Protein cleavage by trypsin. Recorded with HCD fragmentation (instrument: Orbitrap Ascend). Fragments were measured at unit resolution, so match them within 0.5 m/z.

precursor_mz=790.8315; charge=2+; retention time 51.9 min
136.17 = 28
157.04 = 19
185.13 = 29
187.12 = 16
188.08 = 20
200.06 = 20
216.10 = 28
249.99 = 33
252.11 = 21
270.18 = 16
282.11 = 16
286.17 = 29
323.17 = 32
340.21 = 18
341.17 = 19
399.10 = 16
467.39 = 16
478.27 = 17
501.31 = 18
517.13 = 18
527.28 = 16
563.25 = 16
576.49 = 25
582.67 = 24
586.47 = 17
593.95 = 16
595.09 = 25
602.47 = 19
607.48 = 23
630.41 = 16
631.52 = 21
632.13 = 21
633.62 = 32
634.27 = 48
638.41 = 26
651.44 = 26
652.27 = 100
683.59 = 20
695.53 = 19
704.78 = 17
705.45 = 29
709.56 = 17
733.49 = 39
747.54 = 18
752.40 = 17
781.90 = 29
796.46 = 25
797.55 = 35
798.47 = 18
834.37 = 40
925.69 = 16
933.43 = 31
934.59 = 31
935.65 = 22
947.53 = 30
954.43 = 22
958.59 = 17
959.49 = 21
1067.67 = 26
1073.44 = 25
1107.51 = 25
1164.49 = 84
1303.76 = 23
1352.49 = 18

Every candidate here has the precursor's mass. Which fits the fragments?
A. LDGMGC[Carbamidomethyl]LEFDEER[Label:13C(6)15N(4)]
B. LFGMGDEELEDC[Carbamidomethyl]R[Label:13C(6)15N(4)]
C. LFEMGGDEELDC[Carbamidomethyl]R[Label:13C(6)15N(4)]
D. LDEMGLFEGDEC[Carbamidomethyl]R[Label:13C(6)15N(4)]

Final answer: A, LDGMGC[Carbamidomethyl]LEFDEER[Label:13C(6)15N(4)]. The b and y ion matches total 11 for A, 2 for B, 1 for C and 4 for D.

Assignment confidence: almost certain
Explained peaks: 185.13 is y1; 705.45 is y5; 834.37 is y6; 947.53 is y7; 1107.51 is y8; 1164.49 is y9; 1352.49 is y11; 286.17 is b3; 634.27 is b6; 781.90 is p-H2O++